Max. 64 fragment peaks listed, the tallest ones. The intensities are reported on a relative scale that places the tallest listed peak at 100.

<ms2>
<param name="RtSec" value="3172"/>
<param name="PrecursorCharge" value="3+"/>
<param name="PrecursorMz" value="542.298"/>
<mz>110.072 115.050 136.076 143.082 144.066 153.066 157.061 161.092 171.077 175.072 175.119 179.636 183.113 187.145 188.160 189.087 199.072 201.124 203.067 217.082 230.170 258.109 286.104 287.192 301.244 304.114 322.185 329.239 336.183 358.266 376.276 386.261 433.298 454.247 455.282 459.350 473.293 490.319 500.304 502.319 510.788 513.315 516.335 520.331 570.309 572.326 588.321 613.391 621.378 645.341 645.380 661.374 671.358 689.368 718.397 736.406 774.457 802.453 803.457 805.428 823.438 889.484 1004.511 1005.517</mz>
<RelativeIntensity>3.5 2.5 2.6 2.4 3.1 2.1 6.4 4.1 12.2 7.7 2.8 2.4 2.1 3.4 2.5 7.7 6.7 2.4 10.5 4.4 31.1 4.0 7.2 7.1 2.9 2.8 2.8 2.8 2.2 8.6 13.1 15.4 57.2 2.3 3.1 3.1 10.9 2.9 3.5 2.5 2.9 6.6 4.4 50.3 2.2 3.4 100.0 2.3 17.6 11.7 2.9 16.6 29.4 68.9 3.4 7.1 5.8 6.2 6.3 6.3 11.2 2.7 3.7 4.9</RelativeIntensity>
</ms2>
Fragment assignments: y1 376.28 | y2 433.30 | y3 520.33 | y4 621.38 | y5 736.41 | y6 823.44 | b1 287.19 | b2 386.26 | b3 473.29 | b4 588.32 | b5 689.37 | b6 802.45 | b7 889.48 | b8 1004.51 | y3-H2O 502.32 | y5-H2O 718.40 | y6-H2O 805.43 | b3-H2O 455.28 | b4-H2O 570.31 | b5-H2O 671.36 | a2 358.27 | a5 661.37 | a6 774.46 | int. TS-CO 161.09 | int. TS-H2O 171.08 | int. SD-CO 175.07 | int. IS-H2O 183.11 | int. TS 189.09 | int. DT-H2O 199.07 | int. IS 201.12 | int. SD 203.07 | int. DT 217.08 | int. SDT-H2O 286.10 | int. SDT 304.11 | intact tag 230.17 | b6 13C 803.46
Interpretation: (tmt)-GVSDTISDTSGK(tmt) [confident]
Mods: a TMT 6/10/11-plex tag on the N-terminus and a TMT 6/10/11-plex tag on K12 | Molecular formula: C62[13C]8H119N15[15N]2O26 | Calculated monoisotopic mass: 1623.8721 Da | Intensity explained: 85% | Backbone bonds with an ion: 11 of 11 | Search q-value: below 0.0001 | Neutral mass: 1623.872 Da | Order not fixed by the main ion series: none

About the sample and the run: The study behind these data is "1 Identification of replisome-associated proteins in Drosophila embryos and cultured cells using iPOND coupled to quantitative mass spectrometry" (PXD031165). organism=Drosophila melanogaster. Sample details: extract: iPOND streptavidin pull-down of EdU-labelled nascent chromatin; multiplexed conditions: EdU pulse and thymidine chase replicates. Enzyme: trypsin. Spectra were acquired by HCD fragmentation.